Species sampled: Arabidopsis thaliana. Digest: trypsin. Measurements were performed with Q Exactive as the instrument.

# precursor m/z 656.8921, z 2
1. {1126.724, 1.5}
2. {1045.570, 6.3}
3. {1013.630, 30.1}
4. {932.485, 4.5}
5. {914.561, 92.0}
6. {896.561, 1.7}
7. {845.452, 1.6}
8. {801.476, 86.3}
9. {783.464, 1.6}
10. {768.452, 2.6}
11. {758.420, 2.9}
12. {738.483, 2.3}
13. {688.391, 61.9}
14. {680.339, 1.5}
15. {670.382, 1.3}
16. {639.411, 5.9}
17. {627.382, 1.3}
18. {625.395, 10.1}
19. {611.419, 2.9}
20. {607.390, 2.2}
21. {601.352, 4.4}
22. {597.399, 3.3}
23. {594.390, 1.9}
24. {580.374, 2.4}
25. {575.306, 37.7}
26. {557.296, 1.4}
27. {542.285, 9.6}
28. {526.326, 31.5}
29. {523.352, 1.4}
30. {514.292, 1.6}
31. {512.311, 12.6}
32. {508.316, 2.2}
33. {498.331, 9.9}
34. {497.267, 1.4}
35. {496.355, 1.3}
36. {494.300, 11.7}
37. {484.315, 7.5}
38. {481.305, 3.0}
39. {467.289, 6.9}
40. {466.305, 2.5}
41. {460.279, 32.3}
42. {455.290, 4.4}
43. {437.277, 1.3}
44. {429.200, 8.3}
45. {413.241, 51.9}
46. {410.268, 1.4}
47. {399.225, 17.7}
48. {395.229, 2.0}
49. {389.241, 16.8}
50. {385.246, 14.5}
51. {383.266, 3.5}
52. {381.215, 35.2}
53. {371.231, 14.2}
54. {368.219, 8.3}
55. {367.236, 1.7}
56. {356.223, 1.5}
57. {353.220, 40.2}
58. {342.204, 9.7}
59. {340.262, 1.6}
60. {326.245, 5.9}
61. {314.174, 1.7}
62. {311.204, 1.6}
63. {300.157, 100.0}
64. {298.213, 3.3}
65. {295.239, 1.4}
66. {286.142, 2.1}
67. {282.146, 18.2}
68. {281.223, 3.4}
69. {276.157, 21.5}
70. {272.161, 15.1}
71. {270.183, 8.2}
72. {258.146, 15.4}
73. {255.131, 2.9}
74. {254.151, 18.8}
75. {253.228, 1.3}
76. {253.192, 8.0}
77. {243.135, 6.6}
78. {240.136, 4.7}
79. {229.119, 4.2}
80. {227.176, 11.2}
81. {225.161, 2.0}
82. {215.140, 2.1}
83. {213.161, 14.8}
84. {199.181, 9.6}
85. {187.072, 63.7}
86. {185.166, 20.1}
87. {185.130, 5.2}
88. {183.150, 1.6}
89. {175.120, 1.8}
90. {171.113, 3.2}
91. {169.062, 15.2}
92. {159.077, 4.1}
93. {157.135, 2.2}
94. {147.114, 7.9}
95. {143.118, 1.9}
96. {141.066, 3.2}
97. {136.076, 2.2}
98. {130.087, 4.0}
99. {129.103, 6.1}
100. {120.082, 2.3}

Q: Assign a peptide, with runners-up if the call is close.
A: EGLVLLIDAIEK
Est. probability: 99%

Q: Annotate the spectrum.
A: y1-H2O 129.103, y1-NH3 130.087, internal GL-CO 143.118, y1 147.114, internal AI-CO 157.135, a2 159.077, b2-H2O 169.062, internal GL 171.113, internal AI 185.130, internal LV-CO 185.166, b2 187.072, internal LL-CO 199.181, internal LV 213.161, internal IE-CO 215.140, internal LL 227.176, internal ID 229.119, internal IE 243.135, y2-H2O 258.146, internal GLV 270.183, a3 272.161, y2 276.157, b3-H2O 282.146, b3 300.157, internal AIE 314.174, internal LVL 326.245, internal LLI 340.262, internal LID 342.204, y3-H2O 371.231, b4-H2O 381.215, internal GLVL 383.266, y3 389.241, b4 399.225, internal LIDA 413.241, internal DAIE 429.200, internal LLID 455.290, y4 460.279, a5 484.315, b5-H2O 494.300, b5 512.311, y5-H2O 557.296, y5 575.306, a6 597.399, b6-H2O 607.390, b6 625.395, y6-H2O 670.382, y6 688.391, b7 738.483, y7-H2O 783.464, y7 801.476, y8 914.561, y9 1013.630, y10 1126.724

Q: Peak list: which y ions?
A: y1, y2, y3, y4, y5, y6, y7, y8, y9 and y10.